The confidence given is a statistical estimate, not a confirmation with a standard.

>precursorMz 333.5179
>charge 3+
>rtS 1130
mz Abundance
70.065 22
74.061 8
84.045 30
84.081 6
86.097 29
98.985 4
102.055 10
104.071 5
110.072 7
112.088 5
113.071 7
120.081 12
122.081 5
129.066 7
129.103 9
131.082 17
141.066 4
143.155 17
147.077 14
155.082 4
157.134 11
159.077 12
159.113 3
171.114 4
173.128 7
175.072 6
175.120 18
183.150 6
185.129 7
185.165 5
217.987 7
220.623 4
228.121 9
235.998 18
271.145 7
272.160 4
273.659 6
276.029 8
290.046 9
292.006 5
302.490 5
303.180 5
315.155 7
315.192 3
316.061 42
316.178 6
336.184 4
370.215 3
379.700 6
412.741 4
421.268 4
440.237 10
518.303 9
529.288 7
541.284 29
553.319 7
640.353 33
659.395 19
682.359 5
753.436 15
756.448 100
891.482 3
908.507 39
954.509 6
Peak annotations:
- y1 +R, 175.120
- y2 +Q, 303.180
- y3 +H, 440.237
- y3^2, 220.623
- y4 +T, 541.284
- y4^2, 271.145
- y5 +V, 640.353
- y6 +L, 753.436
- y7^2 +A, 412.741
- b2 +SS, 175.072
- a2, 147.077
- SAL internal, 272.160
- immonium T, 74.061
- immonium Q-NH3, 84.045
- immonium L/I, 86.097
- immonium H, 110.072
- immonium R-NH3, 112.088
Suggested sequence: SSALVTHQR (prob. 99%)
Molecular formula: C41H71N15O14; Theoretical neutral mass: 997.5305 Da; Precursor mass error: +1.4 ppm; Intensity explained: 30%; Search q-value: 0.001; Protein match: Transcriptional repressor RHIT (ZNF205, O95201); Protein positions: 432-440; Species: Homo sapiens; Residues whose order the peaks leave open: none

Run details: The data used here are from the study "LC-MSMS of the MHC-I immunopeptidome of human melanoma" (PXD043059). The sample was sourced from Homo sapiens. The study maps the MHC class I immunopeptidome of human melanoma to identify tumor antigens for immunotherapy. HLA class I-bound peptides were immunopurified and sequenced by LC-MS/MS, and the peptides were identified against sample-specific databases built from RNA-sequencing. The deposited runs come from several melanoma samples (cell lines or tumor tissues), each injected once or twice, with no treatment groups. The peptides were measured without protease digestion. Data acquired on orbitrap.